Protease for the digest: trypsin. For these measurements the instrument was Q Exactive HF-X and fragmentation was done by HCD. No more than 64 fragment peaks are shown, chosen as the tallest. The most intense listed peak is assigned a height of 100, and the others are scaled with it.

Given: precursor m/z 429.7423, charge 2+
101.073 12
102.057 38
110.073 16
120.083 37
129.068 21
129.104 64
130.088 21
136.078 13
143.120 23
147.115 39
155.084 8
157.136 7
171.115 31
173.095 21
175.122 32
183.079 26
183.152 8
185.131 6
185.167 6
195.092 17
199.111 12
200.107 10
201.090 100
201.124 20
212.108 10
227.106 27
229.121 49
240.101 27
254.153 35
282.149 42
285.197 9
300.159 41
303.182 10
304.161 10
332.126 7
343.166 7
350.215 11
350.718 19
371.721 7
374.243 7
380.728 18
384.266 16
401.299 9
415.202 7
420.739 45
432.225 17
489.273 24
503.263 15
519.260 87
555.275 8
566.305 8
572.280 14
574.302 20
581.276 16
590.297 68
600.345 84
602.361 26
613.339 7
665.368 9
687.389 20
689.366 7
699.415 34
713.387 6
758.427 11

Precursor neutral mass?
857.470 Da, i.e. (m/z − 1.00728) × 2.

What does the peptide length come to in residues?
It has 7 residues.

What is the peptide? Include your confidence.
QQLDNIK, 98%

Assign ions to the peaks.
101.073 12 a1
102.057 38 ?
110.073 16 ?
120.083 37 ?
129.068 21 ?
129.104 64 ?
130.088 21 y1-NH3
136.078 13 ?
143.120 23 ?
147.115 39 y1
155.084 8 ?
157.136 7 ?
171.115 31 ?
173.095 21 ?
175.122 32 ?
183.079 26 ?
183.152 8 ?
185.131 6 ?
185.167 6 ?
195.092 17 ?
199.111 12 ?
200.107 10 ?
201.090 100 ?
201.124 20 ?
212.108 10 ?
227.106 27 ?
229.121 49 ?
240.101 27 b2-NH3
254.153 35 ?
282.149 42 ?
285.197 9 ?
300.159 41 ?
303.182 10 ?
304.161 10 ?
332.126 7 ?
343.166 7 ?
350.215 11 ?
350.718 19 ?
371.721 7 ?
374.243 7 y3
380.728 18 ?
384.266 16 ?
401.299 9 ?
415.202 7 ?
420.739 45 precursor-H2O^2
432.225 17 ?
489.273 24 y4
503.263 15 ?
519.260 87 ?
555.275 8 ?
566.305 8 ?
572.280 14 ?
574.302 20 ?
581.276 16 b5-H2O
590.297 68 ?
600.345 84 ?
602.361 26 y5
613.339 7 ?
665.368 9 ?
687.389 20 ?
689.366 7 ?
699.415 34 ?
713.387 6 y6-NH3
758.427 11 ?

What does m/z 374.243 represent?
The m/z 374.243 peak is y3, meaning the last 3 residues (NIK), charge 1+.